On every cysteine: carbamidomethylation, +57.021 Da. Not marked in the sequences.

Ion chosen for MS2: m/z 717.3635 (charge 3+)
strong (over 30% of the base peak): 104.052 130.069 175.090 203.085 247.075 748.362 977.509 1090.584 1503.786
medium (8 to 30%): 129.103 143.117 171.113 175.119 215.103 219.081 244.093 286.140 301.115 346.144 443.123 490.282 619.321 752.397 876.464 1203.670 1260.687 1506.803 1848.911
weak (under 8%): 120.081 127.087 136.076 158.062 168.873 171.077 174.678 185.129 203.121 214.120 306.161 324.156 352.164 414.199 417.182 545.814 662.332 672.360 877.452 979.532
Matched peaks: y1 = 175.119, y2 = 306.161, y4 = 490.282, y5 = 619.321, y6 = 748.362, y7 = 876.464, y8 = 977.509, y9 = 1090.584, y10 = 1203.670, y11 = 1260.687, y13 = 1503.786, y13(2+) = 752.397, y16 = 1848.911, b2 = 203.085, b4 = 417.182, a2 = 175.090, internal-AV-CO = 143.117, internal-AV = 171.113, internal-AI = 185.129, internal-VN = 214.120, internal-VD = 215.103, internal-DM-CO = 219.081, internal-NE = 244.093, internal-DM = 247.075, internal-AVD = 286.140, internal-NEG = 301.115, internal-VDM = 346.144, internal-NEGL = 414.199, immonium M = 104.052
Proposed sequence: MAVDMVNEGLITKEEAIMR [99%]
Modified residues: none | Chemical formula: C90H156N24O30S3 | Calculated mass: 2149.0581 Da | Precursor error: +4.9 ppm | Protein match: Pyruvate, phosphate dikinase (HMPREF9195_01459, A0AA87NQM2) | Neutral mass: 2149.069 Da

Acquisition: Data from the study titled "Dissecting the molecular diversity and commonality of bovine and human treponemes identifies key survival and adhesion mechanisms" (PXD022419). The sample: material: cell pellet. The sample was digested using trypsin. The data come from Q Exactive.